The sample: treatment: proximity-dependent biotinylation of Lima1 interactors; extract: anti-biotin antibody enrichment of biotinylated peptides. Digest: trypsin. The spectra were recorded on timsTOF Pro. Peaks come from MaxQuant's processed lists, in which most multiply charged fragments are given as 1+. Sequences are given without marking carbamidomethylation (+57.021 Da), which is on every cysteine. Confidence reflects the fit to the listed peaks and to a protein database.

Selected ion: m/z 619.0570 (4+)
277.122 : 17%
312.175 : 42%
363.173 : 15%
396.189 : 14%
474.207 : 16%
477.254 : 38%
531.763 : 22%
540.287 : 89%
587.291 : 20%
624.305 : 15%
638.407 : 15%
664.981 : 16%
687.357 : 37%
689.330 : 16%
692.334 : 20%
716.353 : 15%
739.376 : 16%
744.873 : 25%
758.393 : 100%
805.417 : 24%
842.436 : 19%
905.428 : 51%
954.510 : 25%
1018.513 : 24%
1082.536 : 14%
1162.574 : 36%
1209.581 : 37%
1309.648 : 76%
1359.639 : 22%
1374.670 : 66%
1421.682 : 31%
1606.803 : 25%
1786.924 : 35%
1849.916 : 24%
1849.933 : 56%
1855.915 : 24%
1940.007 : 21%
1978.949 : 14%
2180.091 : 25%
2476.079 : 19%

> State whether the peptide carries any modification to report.
Yes. The peptide carries the following: oxidation on M14.

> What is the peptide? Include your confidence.
FFTVEPQHIPCVLM[Oxidation]AFLDHR 0.99

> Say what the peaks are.
y2 at 312.175 | y4 at 540.287 | y5 at 687.357 | y6 at 758.393 | y7 at 905.428 | y8 at 1018.513 | y11 at 1374.670 | y15 at 1849.916 | y16 at 1978.949 | b3 at 396.189 | b5 at 624.305 | y8-CH4SO at 954.510 | y13-H2O at 1606.803 | b4-H2O at 477.254 | b9-NH3 at 1082.536

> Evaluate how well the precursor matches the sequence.
Theoretical m/z = 619.0593, thus error = -3.8 ppm.

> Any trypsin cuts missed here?
Missed sites: 0.

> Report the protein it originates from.
Exportin-T (Xpot, Q9CRT8), residues 513 to 532.